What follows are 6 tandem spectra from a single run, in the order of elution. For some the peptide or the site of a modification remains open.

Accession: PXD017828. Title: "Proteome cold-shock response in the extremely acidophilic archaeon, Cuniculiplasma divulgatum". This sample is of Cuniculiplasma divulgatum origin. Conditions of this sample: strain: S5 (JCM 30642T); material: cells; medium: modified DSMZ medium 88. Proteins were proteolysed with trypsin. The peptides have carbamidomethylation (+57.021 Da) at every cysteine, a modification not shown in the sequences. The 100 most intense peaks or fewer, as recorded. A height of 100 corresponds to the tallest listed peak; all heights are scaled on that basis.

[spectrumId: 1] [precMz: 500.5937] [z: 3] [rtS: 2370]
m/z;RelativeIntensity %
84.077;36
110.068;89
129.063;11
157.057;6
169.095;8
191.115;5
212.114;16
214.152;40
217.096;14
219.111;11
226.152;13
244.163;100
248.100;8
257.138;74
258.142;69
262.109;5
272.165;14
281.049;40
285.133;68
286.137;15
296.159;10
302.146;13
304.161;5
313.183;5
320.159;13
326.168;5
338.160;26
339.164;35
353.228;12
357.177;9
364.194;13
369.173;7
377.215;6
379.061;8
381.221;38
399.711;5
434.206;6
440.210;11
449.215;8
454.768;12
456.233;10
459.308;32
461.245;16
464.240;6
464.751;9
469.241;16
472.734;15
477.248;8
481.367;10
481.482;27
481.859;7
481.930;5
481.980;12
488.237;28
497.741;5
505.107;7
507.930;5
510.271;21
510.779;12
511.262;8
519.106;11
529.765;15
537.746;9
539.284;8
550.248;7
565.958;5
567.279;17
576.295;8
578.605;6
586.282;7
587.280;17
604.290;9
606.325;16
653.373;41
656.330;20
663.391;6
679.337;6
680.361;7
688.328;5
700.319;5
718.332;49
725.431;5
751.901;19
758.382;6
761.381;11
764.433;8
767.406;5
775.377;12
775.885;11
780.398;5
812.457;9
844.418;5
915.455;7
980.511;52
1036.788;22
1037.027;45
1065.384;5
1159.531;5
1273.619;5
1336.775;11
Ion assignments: 587.28 is y5; 688.33 is y6; 844.42 is y8; 915.46 is y9; 1159.53 is y11; 812.46 is b8
Assignment: KVLEDAGVTPDEAR [highly likely, 90%]
Mods: none
Calculated monoisotopic mass: 1498.7627 Da
Protein: Large ribosomal subunit protein P1 (rpl12, A0A1N5SIB9)

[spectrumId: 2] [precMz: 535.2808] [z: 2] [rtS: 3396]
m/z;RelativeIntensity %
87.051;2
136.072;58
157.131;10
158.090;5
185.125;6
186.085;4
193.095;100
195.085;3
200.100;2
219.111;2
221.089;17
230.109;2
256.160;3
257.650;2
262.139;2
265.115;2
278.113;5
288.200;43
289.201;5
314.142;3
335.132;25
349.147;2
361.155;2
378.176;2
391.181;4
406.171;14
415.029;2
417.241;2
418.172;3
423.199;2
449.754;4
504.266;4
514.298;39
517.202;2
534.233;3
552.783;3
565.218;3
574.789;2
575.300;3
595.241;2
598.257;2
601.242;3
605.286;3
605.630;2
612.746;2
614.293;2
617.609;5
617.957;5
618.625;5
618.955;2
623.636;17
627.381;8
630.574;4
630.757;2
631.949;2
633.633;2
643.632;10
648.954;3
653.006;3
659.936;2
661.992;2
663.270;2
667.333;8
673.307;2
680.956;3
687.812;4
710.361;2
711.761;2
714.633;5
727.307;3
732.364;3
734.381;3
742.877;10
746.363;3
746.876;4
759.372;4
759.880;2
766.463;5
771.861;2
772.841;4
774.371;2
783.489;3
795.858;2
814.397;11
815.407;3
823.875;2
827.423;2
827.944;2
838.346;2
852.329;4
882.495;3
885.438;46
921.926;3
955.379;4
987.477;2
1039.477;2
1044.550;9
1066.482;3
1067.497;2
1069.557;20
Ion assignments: 262.14 is y2; 391.18 is y3; 504.27 is y4; 667.33 is y5; 814.40 is y6; 885.44 is y7; 185.13 is b2; 157.13 is a2; 1069.56 is parent; 815.41 is y6 13C
Assignment: ALAFYLEDK [highly likely, 90%]
Mods: none
Calculated monoisotopic mass: 1068.5492 Da
Protein: glutamate formimidoyltransferase (CPM_0208, A0A1N5SIF3)

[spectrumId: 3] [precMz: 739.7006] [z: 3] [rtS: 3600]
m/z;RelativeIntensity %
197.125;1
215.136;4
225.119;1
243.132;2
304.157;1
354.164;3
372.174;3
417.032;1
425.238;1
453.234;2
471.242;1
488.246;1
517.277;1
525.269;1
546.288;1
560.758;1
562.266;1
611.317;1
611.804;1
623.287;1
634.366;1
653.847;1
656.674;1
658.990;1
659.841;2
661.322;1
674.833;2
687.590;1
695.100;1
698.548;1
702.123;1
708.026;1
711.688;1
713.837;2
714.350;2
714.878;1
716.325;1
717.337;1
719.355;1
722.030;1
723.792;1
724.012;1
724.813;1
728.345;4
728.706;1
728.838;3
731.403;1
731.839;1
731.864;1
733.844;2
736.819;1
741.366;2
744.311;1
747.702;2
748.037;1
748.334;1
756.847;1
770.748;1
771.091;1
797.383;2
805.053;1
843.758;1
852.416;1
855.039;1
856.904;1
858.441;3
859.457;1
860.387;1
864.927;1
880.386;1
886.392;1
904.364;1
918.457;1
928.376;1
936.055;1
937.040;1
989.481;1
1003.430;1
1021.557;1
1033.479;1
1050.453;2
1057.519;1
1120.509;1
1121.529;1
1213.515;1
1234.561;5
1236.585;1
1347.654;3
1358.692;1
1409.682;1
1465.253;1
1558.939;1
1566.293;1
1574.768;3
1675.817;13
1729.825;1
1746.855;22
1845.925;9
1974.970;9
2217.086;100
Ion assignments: 304.16 is y2; 546.29 is y4; 661.32 is y5; 918.46 is y7; 1033.48 is y8; 1120.51 is y9; 560.76 is y9^2+; 1234.56 is y10; 1347.65 is y11; 1574.77 is y13; 1675.82 is y14; 1746.86 is y15; 1845.93 is y16; 1974.97 is y17; 658.99 is y17^3+; 243.13 is b2; 372.17 is b3; 471.24 is b4; 1729.83 is y15-NH3; 864.93 is y15-H2O^2+; 354.16 is b3-H2O; 453.23 is b4-H2O; 215.14 is a2; 2217.09 is parent
Assignment: ELEVATNLLNSDEKDLEER [highly likely, 90%]
Mods: none
Calculated monoisotopic mass: 2216.0808 Da
Protein: Transcription elongation factor Spt5 (CPM_0190, A0A1N5SGR9)

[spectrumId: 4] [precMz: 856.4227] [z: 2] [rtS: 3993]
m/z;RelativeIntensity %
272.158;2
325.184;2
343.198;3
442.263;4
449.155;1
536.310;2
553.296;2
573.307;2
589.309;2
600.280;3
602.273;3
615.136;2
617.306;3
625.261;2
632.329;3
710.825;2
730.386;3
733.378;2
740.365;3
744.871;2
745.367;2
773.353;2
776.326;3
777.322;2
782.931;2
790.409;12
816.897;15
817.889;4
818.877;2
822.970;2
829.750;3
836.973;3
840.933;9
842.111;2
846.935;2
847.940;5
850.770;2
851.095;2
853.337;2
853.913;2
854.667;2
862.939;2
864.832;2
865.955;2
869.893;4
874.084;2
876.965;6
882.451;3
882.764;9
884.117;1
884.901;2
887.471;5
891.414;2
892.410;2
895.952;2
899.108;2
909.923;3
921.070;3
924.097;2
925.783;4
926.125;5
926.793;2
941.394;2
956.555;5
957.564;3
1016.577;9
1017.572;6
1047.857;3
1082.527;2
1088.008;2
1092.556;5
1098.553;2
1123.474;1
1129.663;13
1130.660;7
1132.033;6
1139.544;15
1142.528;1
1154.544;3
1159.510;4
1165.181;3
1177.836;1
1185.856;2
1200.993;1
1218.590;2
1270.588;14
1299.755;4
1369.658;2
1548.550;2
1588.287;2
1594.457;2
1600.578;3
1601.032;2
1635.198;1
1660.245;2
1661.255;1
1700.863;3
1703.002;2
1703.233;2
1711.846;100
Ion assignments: 740.37 is y6; 1082.53 is y9; 1139.54 is y10; 1270.59 is y11; 1369.66 is y12; 272.16 is b3; 343.20 is b4; 442.26 is b5; 573.31 is b6; 325.18 is b4-H2O; 1711.85 is parent
Assignment: GITAVMGENVMFDVTK [highly likely, 90%]
Mods: none
Calculated monoisotopic mass: 1710.8321 Da
Protein: Elongation factor 2 (fusA, A0A1N5VJN9)

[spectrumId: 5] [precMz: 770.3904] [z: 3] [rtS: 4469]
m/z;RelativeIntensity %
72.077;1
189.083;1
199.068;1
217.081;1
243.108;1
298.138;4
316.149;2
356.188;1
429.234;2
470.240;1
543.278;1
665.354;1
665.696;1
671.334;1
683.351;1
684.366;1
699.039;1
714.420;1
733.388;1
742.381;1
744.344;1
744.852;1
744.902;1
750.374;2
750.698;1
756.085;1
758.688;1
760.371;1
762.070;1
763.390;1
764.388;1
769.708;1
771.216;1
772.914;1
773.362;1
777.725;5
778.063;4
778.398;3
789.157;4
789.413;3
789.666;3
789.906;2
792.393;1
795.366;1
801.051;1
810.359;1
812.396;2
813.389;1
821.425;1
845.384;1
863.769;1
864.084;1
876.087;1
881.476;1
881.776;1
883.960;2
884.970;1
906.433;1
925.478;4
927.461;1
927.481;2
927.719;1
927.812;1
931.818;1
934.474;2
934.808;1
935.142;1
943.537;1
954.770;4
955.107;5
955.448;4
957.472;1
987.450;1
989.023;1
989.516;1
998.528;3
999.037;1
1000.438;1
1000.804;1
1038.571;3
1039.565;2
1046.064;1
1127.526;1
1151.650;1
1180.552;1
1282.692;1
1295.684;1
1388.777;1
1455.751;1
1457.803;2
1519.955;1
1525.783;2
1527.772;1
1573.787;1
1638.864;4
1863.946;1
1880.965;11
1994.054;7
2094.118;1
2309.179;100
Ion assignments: 470.24 is y4; 683.35 is y6; 812.40 is y7; 925.48 is y8; 1038.57 is y9; 1151.65 is y10; 1282.69 is y11; 1525.78 is y13; 763.39 is y13^2+; 1638.86 is y14; 883.96 is y15^2+; 1880.97 is y16; 1994.05 is y17; 217.08 is b2; 316.15 is b3; 429.23 is b4; 543.28 is b5; 671.33 is b6; 989.02 is b17^2+; 665.35 is y6-H2O; 795.37 is y7-NH3; 1863.95 is y16-NH3; 298.14 is b3-H2O; 989.52 is b17^2+ 13C; 1039.57 is y9 13C
Assignment: DTVLNQINEMILIENVHDAK [highly likely, 90%]
Mods: none
Calculated monoisotopic mass: 2308.1733 Da
Protein: DUF3501 family protein (CPM_0889, A0A1N5UC08)

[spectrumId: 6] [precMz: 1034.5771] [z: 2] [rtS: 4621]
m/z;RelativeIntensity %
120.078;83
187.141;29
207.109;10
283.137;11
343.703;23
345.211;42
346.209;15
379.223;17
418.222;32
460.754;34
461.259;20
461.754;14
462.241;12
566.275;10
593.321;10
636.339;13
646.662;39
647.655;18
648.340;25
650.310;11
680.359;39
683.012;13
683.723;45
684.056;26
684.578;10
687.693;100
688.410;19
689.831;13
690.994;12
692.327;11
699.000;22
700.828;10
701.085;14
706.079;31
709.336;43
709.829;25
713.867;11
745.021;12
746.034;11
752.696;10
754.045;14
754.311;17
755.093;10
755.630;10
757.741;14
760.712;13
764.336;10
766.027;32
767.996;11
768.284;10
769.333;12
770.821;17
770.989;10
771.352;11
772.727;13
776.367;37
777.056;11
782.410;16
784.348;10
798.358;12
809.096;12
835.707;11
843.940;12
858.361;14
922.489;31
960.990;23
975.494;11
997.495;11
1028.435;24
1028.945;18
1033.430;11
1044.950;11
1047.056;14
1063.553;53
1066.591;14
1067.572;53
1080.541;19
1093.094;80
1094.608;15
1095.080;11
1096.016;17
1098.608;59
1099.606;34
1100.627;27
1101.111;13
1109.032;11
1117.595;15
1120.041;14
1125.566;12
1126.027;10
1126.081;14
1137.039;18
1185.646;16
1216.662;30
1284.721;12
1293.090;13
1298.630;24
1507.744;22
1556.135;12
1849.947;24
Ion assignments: 1098.61 is y10; 1185.65 is y11; 593.32 is y11^2+; 1284.72 is y12; 1099.61 is y10 13C
Assignment: ELDLISIVSPNATINVIEK [about even, 60%]